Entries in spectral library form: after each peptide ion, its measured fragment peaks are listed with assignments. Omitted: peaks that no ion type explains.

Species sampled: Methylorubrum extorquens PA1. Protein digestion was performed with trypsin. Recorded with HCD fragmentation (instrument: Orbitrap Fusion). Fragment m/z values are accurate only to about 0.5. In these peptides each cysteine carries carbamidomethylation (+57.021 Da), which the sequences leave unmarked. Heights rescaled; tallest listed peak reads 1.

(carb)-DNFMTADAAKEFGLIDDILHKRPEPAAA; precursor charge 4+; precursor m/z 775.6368
120.18: 0.090 "immonium F"
159.10: 0.070 "b1"
273.06: 0.163 "b2"
329.13: 0.037 "y4"
392.13: 0.067 "a3"
420.15: 0.124 "b3"
602.00: 0.086 "y11(2+)"
793.40: 0.082 "y22(3+)"
817.06: 0.211 "y23(3+)"
839.36: 0.062 "y8"
850.71: 0.562 "y24(3+)"
858.73: 0.189 "y16(2+)"
894.43: 1.000 "y25(3+)"
932.40: 0.096 "y17(2+)"
943.41: 0.242 "y26(3+)"
981.47: 0.091 "y27(3+)"
996.85: 0.172 "y18(2+) or b18-18(2+)"
1096.46: 0.109 "y20(2+)"
Confidence in the match: strong